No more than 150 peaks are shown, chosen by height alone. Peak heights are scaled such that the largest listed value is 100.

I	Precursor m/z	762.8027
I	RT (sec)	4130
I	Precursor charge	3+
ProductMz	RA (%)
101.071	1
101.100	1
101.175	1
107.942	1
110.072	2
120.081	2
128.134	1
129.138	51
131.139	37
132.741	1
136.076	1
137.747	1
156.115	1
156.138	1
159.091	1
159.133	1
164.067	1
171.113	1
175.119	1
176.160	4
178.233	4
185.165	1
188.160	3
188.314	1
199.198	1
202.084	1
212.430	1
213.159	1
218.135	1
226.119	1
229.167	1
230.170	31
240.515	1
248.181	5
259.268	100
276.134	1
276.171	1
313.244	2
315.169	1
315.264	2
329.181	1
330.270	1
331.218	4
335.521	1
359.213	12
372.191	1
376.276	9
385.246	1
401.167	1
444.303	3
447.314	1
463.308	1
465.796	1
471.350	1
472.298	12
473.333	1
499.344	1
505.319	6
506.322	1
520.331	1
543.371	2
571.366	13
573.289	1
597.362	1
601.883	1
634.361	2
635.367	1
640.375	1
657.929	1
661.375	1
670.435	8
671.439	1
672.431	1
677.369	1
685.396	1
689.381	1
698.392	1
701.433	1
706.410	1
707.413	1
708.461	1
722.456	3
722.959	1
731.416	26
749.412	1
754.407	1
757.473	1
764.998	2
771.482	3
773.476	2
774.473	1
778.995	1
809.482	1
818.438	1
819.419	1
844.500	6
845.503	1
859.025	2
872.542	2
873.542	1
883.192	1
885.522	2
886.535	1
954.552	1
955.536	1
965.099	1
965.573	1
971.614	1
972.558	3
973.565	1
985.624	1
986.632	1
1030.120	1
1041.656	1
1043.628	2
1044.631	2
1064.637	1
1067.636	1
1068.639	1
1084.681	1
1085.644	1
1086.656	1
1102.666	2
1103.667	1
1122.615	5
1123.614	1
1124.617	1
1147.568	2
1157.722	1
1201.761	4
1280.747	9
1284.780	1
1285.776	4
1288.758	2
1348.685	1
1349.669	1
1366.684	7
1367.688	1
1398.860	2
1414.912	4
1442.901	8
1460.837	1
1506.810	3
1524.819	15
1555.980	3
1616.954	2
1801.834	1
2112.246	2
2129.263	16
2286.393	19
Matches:
  [+229.1629]-ELVVTNSIK[+229.1629]LPEEK[+229.1629] (prob. 0.99)
Modified residues: a TMT 6/10/11-plex tag on the N-terminus, a TMT 6/10/11-plex tag on K9 and a TMT 6/10/11-plex tag on K14 | Calculated monoisotopic mass: 2285.3815 Da | Precursor error: +2.1 ppm | Explained intensity: 52% | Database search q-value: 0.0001 | Protein match: Ribose-phosphate pyrophosphokinase (prs, P14193) | Location: 272-285 | Taxon: Bacillus subtilis | Measured neutral mass: 2285.386 Da | Residues the ladder does not order: none
Annotated peaks:
  128.134 tag reporter
  129.138 tag reporter
  131.139 tag reporter
  230.170 cleaved tag
  315.169 int(VTN)
  331.218 a1
  359.213 b1
  376.276 y1
  444.303 a2
  472.298 b2
  505.319 y2
  506.322 y2 M+1
  543.371 a3
  571.366 b3
  634.361 y3
  635.367 y3 M+1
  657.929 y7^2
  670.435 b4
  671.439 b4 M+1
  731.416 y4
  771.482 b5
  844.500 y5
  845.503 y5 M+1
  885.522 b6
  954.552 b7-H2O
  955.536 b7-NH3
  972.558 b7
  973.565 b7 M+1
  1067.636 b8-H2O
  1068.639 b8-H2O M+1
  1085.644 b8
  1086.656 b8 M+1
  1201.761 y6
  1414.912 a9
  1442.901 b9
  1555.980 b10
  1616.954 y10
  2286.393 p

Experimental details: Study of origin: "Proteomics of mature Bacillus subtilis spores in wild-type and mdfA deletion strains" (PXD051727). Derived from Bacillus subtilis PY79. Experimental condition: strain: PY79; material: mature spores; extract: high pH reversed-phase peptide fraction; fraction: 5. Peptides were produced with trypsin as the protease. Instrument: Orbitrap Fusion.